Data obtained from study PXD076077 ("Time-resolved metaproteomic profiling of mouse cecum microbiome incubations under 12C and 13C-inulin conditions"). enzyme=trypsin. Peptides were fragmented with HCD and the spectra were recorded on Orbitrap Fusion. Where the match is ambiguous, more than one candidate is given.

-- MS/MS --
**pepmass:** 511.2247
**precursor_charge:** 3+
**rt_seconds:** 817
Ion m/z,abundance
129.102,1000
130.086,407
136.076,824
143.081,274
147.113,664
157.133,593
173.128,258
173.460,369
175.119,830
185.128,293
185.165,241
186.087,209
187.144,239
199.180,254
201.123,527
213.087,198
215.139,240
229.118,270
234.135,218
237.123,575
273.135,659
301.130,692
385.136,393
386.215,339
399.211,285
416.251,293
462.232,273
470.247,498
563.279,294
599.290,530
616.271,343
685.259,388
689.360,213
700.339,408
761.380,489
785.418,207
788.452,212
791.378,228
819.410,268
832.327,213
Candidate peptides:
* HYPN[Deamidated]GDFTEASHR | probable
Elemental formula: C66H90N20O23; Theoretical neutral mass: 1530.6488 Da; Intensity explained: 39%; Bonds covered: 7 of 12; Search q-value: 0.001; Measured neutral mass: 1530.652 Da; Residues the ladder does not order: H1-Y2, P3-D6, S11-H12
Fragment ions:
mz,ion
175.12,y1
399.21,y3
470.25,y4
599.29,y5
700.34,y6
616.27,y11^2
301.13,b2
685.26,b6
832.33,b7
273.14,a2
385.14,int(PN[Deamidated]GD)
136.08,imm(Y)